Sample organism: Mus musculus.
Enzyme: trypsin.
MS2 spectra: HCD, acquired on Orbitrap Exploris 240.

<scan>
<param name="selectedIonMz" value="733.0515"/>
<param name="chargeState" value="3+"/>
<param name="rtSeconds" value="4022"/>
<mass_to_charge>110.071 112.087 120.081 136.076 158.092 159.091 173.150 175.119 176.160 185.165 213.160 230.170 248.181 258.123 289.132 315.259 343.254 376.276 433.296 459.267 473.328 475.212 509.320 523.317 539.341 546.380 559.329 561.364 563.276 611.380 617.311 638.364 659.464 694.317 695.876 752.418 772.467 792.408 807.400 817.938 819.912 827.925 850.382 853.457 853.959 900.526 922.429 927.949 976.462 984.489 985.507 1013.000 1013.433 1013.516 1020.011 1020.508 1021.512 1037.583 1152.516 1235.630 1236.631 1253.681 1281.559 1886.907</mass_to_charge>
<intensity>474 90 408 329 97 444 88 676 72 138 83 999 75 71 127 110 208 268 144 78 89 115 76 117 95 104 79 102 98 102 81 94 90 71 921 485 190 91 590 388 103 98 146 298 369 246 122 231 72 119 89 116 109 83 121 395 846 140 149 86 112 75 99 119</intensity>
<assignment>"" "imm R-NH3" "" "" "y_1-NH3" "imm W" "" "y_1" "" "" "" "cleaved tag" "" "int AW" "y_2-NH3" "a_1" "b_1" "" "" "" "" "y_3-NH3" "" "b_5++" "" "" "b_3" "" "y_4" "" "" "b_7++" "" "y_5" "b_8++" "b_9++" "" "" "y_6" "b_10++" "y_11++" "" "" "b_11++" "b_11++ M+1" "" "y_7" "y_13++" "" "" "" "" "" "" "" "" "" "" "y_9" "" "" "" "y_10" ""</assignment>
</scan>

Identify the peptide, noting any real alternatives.
1) [TMT6plex]-LSEK[TMT6plex]ETEDLMAWMR	0.99